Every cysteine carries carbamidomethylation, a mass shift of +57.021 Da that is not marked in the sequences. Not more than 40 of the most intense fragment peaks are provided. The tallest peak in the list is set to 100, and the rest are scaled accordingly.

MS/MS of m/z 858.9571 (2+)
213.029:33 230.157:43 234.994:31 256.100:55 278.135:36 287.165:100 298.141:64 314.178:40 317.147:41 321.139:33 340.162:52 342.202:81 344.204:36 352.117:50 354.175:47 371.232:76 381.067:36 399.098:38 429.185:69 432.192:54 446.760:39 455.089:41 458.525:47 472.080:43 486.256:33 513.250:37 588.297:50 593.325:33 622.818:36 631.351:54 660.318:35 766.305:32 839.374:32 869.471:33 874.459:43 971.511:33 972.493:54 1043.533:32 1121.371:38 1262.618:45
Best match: ILDLGYAPGAWSQVAR, fairly high, 90%
Mods: none
Chemical formula: C79H121N21O22
Calculated mass: 1715.8995 Da
Explained intensity: 15%
Cleavages seen: 5 of 15
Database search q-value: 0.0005
From protein: rRNA methyltransferase 2, mitochondrial (MRM2, P53123)
Protein positions: 76-91
Taxon: Saccharomyces cerevisiae
Explained peaks: 342.20 = b3; 1262.62 = y12; 874.46 = y8; 622.82 = y12-H2O^2; 486.26 = y9^2; 971.51 = b10

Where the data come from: The sample is from Saccharomyces cerevisiae. Sample details: material: mitochondria. The peptides come from proteins digested with trypsin. The data come from impact II. Fragment m/z values are singly charged equivalents where a charge could be assigned, and as recorded otherwise.